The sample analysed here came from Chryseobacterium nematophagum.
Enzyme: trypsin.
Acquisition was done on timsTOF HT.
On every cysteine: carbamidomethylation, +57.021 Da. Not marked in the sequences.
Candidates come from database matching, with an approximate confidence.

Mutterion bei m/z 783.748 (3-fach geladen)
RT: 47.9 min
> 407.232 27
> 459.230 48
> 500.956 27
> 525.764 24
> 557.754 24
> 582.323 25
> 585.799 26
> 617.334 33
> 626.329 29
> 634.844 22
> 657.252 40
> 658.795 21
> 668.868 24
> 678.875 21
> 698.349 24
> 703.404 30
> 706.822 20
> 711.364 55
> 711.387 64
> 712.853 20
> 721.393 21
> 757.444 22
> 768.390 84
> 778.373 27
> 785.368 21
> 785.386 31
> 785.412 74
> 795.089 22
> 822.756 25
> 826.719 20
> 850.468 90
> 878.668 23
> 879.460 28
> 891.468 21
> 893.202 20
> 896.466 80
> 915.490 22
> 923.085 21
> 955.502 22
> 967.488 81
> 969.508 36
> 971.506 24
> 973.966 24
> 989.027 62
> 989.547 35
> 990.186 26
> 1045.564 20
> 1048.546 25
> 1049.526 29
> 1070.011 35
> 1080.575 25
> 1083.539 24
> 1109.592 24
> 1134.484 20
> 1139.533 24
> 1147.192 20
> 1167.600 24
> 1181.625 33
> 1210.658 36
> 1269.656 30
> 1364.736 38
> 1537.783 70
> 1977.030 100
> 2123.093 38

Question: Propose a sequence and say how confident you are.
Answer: MQLPQIKDEVSIAQIM(+15.99)TYPK (near certain)

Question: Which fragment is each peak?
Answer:
y17 1977.030
y6 768.390
y8 967.488
y7 896.466
b6 711.387
y17^2 989.027
internal PQIKDE 711.364
b12-H2O 1364.736
b11 1269.656
b11-H2O^2 626.329
y3 407.232
y9 1080.575
internal PQIKD 582.323
b9 1083.539
y12^2 698.349
y19^2 1109.592
y10 1167.600
y18^2 1045.564

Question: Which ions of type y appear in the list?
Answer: y3, y6, y7, y8, y9, y10, y12, y17, y18 and y19.

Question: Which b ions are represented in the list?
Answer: b6, b9 and b11.

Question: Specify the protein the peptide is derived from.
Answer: Peptidylprolyl isomerase (D1632_14250, A0A3M7L9P6), residues 171 to 190.

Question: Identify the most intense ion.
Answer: m/z: 1977.030 | Ion: y17 | Description: the last 17 residues (PQIKDEVSIAQIMTYPK), charge 1+